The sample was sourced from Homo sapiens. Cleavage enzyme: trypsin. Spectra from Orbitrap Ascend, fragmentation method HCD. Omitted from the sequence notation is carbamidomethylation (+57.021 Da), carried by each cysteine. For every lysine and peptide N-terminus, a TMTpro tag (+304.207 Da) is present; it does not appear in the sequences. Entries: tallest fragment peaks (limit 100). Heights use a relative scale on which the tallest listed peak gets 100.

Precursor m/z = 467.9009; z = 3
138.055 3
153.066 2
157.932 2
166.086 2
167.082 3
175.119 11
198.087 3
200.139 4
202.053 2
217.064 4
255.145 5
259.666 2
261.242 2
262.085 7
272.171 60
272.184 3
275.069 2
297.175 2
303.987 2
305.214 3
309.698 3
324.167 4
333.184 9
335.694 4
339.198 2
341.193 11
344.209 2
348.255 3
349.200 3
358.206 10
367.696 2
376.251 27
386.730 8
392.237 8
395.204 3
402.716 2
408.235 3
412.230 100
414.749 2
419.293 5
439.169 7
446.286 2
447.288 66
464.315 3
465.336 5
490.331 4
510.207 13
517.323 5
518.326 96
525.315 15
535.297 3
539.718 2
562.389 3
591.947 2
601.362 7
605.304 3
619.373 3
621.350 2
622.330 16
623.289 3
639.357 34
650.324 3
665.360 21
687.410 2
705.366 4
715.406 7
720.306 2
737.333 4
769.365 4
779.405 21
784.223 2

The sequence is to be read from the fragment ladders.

Converting the precursor at m/z 467.9009 (3+) to neutral mass gives 1400.681 Da.

From the C-terminus, the y series, with water plus one proton (19.018) as its origin:
y1 175.119: +156.101 = R
y2 272.171: +97.052 = P
y3 439.169: +166.998 = S(+79.97)
y4 510.207: +71.038 = A
y5 623.289: +113.082 = L/I
y6 737.333: +114.044 = N
From the last y ion to the intact peptide (MH+): 664.36 = a gap that this step does not resolve

In the b series, reading runs from the N-terminus and begins at a proton (1.007):
b1 376.251: +375.244 = A with the terminal +304.21
b2 447.288: +71.037 = A
b3 518.326: +71.038 = A
b4 665.360: +147.034 = M(+15.99)
b5 779.405: +114.045 = N

The spectrum matches AAAM[Oxidation]NLAS[Phospho]PR, whose calculated mass is 1400.681 Da. Telling L from I takes more than these masses.

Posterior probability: 99%
Ion assignments: y1 = 175.119 | y2 = 272.171 | y3 = 439.169 | y4 = 510.207 | y5 = 623.289 | y6 = 737.333 | b1 = 376.251 | b2 = 447.288 | b3 = 518.326 | b4 = 665.360 | b5 = 779.405 | y2-17 = 255.145 | y3-98 = 341.193 | y4-98 = 412.230 | y5-98 = 525.315 | y6-98 = 639.357 | y6-17 = 720.306 | b4-64 = 601.362 | b5-64 = 715.406 | a1 = 348.255 | a2 = 419.293 | a3 = 490.331 | int. M[Oxidation]N = 262.085 | intact tag = 305.214